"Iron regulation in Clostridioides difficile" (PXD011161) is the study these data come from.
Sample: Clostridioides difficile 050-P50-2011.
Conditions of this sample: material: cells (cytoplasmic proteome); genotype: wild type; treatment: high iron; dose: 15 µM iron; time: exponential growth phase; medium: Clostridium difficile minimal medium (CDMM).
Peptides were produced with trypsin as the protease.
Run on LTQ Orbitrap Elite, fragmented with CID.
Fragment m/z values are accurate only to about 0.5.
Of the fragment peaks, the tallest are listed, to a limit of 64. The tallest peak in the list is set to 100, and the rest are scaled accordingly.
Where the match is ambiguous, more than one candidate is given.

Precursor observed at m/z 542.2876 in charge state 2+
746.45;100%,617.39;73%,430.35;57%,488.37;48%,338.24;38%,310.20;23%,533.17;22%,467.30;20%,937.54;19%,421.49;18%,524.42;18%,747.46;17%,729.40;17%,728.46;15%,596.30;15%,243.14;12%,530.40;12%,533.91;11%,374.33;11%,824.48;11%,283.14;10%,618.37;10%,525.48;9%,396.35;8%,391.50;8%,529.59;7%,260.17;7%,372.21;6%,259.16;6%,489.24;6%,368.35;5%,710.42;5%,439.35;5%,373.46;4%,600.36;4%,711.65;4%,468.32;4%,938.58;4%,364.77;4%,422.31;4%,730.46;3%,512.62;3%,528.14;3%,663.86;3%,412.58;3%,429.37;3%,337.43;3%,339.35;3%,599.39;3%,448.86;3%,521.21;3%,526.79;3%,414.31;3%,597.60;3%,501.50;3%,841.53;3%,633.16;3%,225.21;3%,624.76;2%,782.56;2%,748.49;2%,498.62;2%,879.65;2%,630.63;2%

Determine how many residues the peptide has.
It has 9 residues.

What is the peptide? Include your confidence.
[Gln->pyro-Glu]-QLIEENNLK
P(correct): 98%

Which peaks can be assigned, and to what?
374.33 y3
488.37 y4
617.39 y5
746.45 y6
430.35 y7^2
225.21 b2
338.24 b3
467.30 b4
596.30 b5
710.42 b6
824.48 b7
937.54 b8
243.14 y2-NH3
599.39 y5-H2O
600.36 y5-NH3
728.46 y6-H2O
729.40 y6-NH3
841.53 y7-H2O
421.49 y7-H2O^2
310.20 a3
439.35 a4
533.17 prec-H2O^2
468.32 b4 13C
489.24 y4 13C
618.37 y5 13C
730.46 y6-NH3 13C
747.46 y6 13C
938.58 b8 13C

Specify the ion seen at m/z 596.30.
Peak at m/z 596.30, assigned b5: the first 5 residues (QLIEE), charge 1+.

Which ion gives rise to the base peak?
The identity of the m/z 746.45 peak is y6: the last 6 residues (EENNLK), charge 1+.

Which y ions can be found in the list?
y3, y4, y5, y6 and y7.

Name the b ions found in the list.
b2, b3, b4, b5, b6, b7 and b8.